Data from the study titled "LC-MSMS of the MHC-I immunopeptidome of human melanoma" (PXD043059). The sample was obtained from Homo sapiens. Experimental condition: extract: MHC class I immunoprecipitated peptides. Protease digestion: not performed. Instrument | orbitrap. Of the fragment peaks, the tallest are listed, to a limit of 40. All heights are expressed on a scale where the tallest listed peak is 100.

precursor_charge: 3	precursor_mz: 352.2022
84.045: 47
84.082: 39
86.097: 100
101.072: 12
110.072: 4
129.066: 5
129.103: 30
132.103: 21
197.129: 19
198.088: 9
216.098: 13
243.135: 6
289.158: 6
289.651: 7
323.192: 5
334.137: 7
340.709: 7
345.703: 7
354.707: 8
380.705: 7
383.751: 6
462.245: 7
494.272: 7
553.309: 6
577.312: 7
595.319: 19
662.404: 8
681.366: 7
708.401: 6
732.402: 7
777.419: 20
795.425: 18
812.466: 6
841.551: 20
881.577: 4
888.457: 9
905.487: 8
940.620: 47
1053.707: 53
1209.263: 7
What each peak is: 132.10 (y1+ +I), 494.27 (b4+), 595.32 (b5+ +T), 708.40 (b6+ +L), 354.71 (b6++), 795.43 (b7+ +S), 462.25 (b8++ +Q), 243.14 (y2-NH3+), 681.37 (y6-NH3+), 577.31 (b5-H2O+), 289.16 (b5-H2O++), 289.65 (b5-NH3++), 345.70 (b6-H2O++), 777.42 (b7-H2O+), 905.49 (b8-H2O+), 198.09 (int SQ-H2O), 216.10 (int SQ), 84.05 (Q-NH3 immonium), 84.08 (K-NH3 immonium), 86.10 (L/I immonium), 101.07 (Q immonium), 110.07 (H immonium)
Matches:
1. KLDHTLSQI: very strong
Precursor error: +2.8 ppm; Share of listed intensity explained: 60%; Backbone bonds with an ion: 5 of 8; Protein's organism: Homo sapiens